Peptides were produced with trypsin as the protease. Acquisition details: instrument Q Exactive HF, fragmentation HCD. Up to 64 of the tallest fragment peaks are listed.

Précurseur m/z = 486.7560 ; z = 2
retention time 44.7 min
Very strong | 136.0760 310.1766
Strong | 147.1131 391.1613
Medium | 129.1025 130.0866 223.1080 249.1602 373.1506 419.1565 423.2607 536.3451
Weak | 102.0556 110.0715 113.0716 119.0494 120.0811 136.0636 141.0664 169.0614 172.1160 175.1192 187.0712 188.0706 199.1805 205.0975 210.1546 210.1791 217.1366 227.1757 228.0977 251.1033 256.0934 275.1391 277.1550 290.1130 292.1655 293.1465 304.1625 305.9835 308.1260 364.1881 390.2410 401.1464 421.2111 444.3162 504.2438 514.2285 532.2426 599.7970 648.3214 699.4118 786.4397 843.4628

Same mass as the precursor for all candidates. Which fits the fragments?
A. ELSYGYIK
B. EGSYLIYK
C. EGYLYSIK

B, peptide EGSYLIYK. Matching b and y ions: 3 for A, 8 for B and 4 for C.

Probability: 0.99
Peak assignments:
102.0556	a1
129.1025	y1-H2O
130.0866	y1-NH3
136.0760	imm(Y)
147.1131	y1
169.0614	b2-H2O
187.0712	b2
199.1805	int LI-CO
223.1080	int SY-CO
227.1757	int LI
249.1602	int YL-CO
251.1033	int SY
256.0934	b3-H2O
277.1550	int YL
290.1130	int GSY-H2O
292.1655	y2-H2O
293.1465	y2-NH3
308.1260	int GSY
310.1766	y2
364.1881	int SYL
390.2410	int YLI
419.1565	b4-H2O
421.2111	int GSYL
423.2607	y3
532.2426	b5-H2O
536.3451	y4
699.4118	y5
786.4397	y6
843.4628	y7